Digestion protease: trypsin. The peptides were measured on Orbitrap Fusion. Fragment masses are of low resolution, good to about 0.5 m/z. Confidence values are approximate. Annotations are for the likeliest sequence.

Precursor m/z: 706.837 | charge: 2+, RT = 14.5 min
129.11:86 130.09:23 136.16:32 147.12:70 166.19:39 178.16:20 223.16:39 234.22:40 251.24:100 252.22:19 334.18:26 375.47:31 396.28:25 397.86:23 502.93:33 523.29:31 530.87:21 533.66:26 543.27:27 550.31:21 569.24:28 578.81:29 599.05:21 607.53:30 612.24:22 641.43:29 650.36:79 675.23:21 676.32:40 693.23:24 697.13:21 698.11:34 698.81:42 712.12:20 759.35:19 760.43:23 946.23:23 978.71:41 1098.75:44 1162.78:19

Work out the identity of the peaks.
129.11 → y1-H2O
147.12 → y1
223.16 → a2
234.22 → y2
251.24 → b2
523.29 → y4
641.43 → y10-H2O²⁺
650.36 → y10²⁺
698.11 → prec-H2O²⁺
698.81 → prec-NH3²⁺
1162.78 → y9

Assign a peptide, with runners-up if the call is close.
LHM[+15.9949]LELHC[+57.0215]ESK, 98%

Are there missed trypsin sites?
None were missed.

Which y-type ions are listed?
y1, y2, y4, y9 and y10.

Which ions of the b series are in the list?
b2.

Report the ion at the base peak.
The identity of the m/z 251.24 peak is b2: the first 2 residues (LH), charge 1+.